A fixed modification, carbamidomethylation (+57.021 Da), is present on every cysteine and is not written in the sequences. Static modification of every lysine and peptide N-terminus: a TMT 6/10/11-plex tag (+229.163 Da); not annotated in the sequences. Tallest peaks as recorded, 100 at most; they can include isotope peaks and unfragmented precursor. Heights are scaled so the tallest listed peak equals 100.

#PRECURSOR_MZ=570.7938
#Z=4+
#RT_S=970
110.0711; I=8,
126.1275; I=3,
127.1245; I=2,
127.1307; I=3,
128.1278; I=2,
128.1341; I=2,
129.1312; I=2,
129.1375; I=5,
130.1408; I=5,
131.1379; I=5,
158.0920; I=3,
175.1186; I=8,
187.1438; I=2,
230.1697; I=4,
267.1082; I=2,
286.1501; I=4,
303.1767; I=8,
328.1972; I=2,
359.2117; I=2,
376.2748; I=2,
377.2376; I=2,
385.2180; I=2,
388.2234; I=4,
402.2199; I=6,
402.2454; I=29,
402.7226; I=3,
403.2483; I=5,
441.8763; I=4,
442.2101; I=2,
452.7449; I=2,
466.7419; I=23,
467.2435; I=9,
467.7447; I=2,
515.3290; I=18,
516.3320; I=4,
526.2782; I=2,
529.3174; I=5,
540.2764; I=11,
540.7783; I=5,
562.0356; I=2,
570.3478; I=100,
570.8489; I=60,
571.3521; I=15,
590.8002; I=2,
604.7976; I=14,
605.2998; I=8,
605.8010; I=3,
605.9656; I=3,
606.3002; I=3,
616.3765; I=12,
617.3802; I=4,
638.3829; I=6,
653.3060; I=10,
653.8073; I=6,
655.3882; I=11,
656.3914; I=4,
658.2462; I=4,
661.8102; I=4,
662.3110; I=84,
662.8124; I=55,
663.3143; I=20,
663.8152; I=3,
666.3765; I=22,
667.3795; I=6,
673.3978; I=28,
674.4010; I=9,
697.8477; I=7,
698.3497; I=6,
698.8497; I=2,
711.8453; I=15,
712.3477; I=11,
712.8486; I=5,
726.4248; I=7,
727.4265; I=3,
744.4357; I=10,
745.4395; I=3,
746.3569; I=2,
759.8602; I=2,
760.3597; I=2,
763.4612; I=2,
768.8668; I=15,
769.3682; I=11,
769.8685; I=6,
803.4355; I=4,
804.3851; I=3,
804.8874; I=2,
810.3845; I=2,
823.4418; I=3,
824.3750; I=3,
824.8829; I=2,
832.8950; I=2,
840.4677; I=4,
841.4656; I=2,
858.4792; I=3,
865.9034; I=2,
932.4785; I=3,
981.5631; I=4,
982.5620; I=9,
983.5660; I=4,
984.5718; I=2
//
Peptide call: EIGHHEFEDVNAGTIVQR
Probability correct: 99%
PTMs: only the fixed ones
Elemental formula: C96[13C]4H155N28[15N]O32
Monoisotopic mass: 2279.1497 Da
Explained intensity: 71%
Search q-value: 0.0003
Precursor neutral mass: 2279.146 Da
Peak assignments: [(662.3110, "b9²⁺"), (662.8124, "b9²⁺ isotope"), (402.2454, "y3"), (673.3978, "y6"), (466.7419, "b6²⁺"), (666.3765, "b4"), (663.3143, "b9²⁺ 2nd isotope"), (515.3290, "y4"), (768.8668, "b11²⁺"), (711.8453, "b10²⁺"), (604.7976, "b8²⁺"), (616.3765, "y5"), (769.3682, "b11²⁺ isotope"), (655.3882, "y6-H2O"), (540.2764, "b7²⁺"), (712.3477, "b10²⁺ isotope"), (653.3060, "b9-H2O²⁺"), (744.4357, "y7"), (467.2435, "b6²⁺ isotope"), (674.4010, "y6 isotope"), (110.0711, "immonium H"), (303.1767, "y2"), (175.1186, "y1"), (605.2998, "b8²⁺ isotope"), (726.4248, "y7-H2O"), (667.3795, "b4 isotope"), (769.8685, "b11²⁺ 2nd isotope"), (402.2199, "b5²⁺"), (653.8073, "b9-H2O²⁺ isotope"), (638.3829, "a4"), (529.3174, "b3"), (130.1408, "reporter"), (131.1379, "reporter"), (129.1375, "reporter"), (712.8486, "b10²⁺ 2nd isotope"), (403.2483, "y3 isotope"), (540.7783, "b7²⁺ isotope"), (441.8763, "b9³⁺"), (803.4355, "b5"), (230.1697, "intact tag"), (516.3320, "y4 isotope"), (840.4677, "y8-H2O"), (286.1501, "y2-NH3"), (656.3914, "y6-H2O isotope"), (617.3802, "y5 isotope"), (858.4792, "y8"), (727.4265, "y7-H2O isotope"), (745.4395, "y7 isotope"), (663.8152, "b9²⁺ 3rd isotope"), (824.3750, "b13-NH3²⁺"), (158.0920, "y1-NH3"), (932.4785, "b6"), (606.3002, "b8²⁺ 3rd isotope"), (126.1275, "reporter"), (402.7226, "b5²⁺ isotope"), (605.8010, "b8²⁺ 2nd isotope"), (127.1307, "reporter"), (804.3851, "b12²⁺"), (824.8829, "b13-NH3²⁺ isotope"), (359.2117, "b1"), (385.2180, "y3-NH3"), (267.1082, "internal-HE"), (442.2101, "b9³⁺ isotope"), (841.4656, "y8-H2O isotope"), (328.1972, "y6-H2O²⁺"), (127.1245, "reporter"), (804.8874, "b12²⁺ isotope"), (759.8602, "b11-H2O²⁺"), (128.1278, "reporter"), (760.3597, "b11-H2O²⁺ isotope"), (832.8950, "b13²⁺"), (467.7447, "b6²⁺ 2nd isotope"), (128.1341, "reporter"), (129.1312, "reporter")]

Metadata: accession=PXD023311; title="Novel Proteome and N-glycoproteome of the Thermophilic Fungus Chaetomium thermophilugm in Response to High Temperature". Source organism: Thermochaetoides thermophila. Enzyme: trypsin. Fragmentation by HCD; spectra measured on Q Exactive Plus.